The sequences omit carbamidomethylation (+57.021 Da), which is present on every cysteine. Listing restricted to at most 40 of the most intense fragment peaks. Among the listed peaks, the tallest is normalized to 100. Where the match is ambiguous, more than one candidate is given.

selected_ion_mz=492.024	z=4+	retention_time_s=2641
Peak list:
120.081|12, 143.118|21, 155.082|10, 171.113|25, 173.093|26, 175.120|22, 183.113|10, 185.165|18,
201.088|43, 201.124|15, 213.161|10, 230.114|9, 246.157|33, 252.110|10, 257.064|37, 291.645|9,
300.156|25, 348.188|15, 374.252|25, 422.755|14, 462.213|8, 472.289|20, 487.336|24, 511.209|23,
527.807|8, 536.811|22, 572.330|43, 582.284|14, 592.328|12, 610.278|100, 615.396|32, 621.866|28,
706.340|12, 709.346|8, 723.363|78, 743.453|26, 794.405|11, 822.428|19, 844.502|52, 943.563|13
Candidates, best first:
#1 MQHNVLVAEVTQQLKAR (very strong, 99%)
Mods: none
Molecular formula: C84H145N27O25S
Theoretical neutral mass: 1964.0626 Da
Source protein: Cullin-3 (CUL3, Q13618)
Location: 717-733
Species: Homo sapiens
Explained peaks: 175.120 y1; 246.157 y2; 374.252 y3; 487.336 y4; 615.396 y5; 743.453 y6; 844.502 y7; 422.755 y7^2; 943.563 y8; 472.289 y8^2; 536.811 y9^2; 572.330 y10^2; 621.866 y11^2; 511.209 b4; 610.278 b5; 723.363 b6; 822.428 b7; 527.807 y9-H2O^2; 706.340 b6-NH3; 582.284 a5; 143.118 internal VA-CO; 171.113 internal VA; 173.093 internal AE-CO; 183.113 internal VT-H2O; 185.165 internal VL-CO; 201.088 internal AE; 201.124 internal VT; 213.161 internal VL; 230.114 internal TQ; 252.110 internal HN; 300.156 internal VAE

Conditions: Organism(s): Homo sapiens. Protease for the digest: trypsin. These are HCD spectra.